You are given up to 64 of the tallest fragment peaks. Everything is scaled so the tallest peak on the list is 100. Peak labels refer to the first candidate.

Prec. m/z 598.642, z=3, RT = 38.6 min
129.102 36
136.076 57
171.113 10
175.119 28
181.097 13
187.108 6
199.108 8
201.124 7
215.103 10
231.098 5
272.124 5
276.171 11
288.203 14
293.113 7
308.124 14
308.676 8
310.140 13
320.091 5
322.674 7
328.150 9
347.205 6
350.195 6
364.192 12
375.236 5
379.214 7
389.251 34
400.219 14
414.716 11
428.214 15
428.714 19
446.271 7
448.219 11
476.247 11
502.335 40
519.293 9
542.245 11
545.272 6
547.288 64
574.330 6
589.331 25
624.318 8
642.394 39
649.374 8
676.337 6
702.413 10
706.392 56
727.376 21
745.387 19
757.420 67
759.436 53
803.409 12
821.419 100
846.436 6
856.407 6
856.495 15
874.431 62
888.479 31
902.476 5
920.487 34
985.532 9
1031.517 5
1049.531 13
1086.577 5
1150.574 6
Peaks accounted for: {"175.119": "y1 +R", "288.203": "y2 +L", "389.251": "y3 +T", "502.335": "y4 +L", "649.374": "y5 +M(+15.99)", "706.392": "y6 +G", "821.419": "y7 +D", "920.487": "y8 +V", "1049.531": "y9 +E", "1150.574": "y10 +T", "624.318": "y11^2+ +P", "276.171": "b2 +FK", "448.219": "b4 +GD", "547.288": "b5 +V", "322.674": "b6^2+ +P", "745.387": "b7 +T", "874.431": "b8 +E", "642.394": "y6-CH4SO", "757.420": "y7-CH4SO", "803.409": "y7-H2O", "902.476": "y8-H2O", "985.532": "y9-CH4SO", "1031.517": "y9-H2O", "1086.577": "y10-CH4SO", "727.376": "b7-H2O", "364.192": "b7-H2O^2+", "428.714": "b8-H2O^2+", "519.293": "a5", "846.436": "a8", "171.113": "int PT-CO", "181.097": "int PT-H2O", "187.108": "int DV-CO", "199.108": "int PT", "215.103": "int DV", "231.098": "int TE", "272.124": "int GDV", "310.140": "int PTE-H2O", "320.091": "int DGM(+15.99)", "328.150": "int PTE", "400.219": "int KGDV", "542.245": "int PTEVD"}
Candidate: FKGDVPTEVDGM(+15.99)LTLR (99%)
Mods: oxidation on M12 | Theoretical neutral mass: 1792.9029 Da | Explained intensity: 70% | Bond coverage: 13 of 15 | Organism: Cupriavidus necator | Observed mass: 1792.904 Da

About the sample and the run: Species: Cupriavidus necator H16. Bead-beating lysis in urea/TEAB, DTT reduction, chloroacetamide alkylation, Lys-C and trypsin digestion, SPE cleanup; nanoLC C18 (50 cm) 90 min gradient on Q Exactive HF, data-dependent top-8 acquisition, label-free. Recorded for this sample: strain: H16 (DSM 428); genome: GCA_000009285.2; material: whole cells; setting: chemostat steady state; medium: minimal medium, ammonium limitation (fructose carbon source); dilution rate: 0.20 per hour. Digested with trypsin. Run on Q Exactive HF, fragmented with HCD.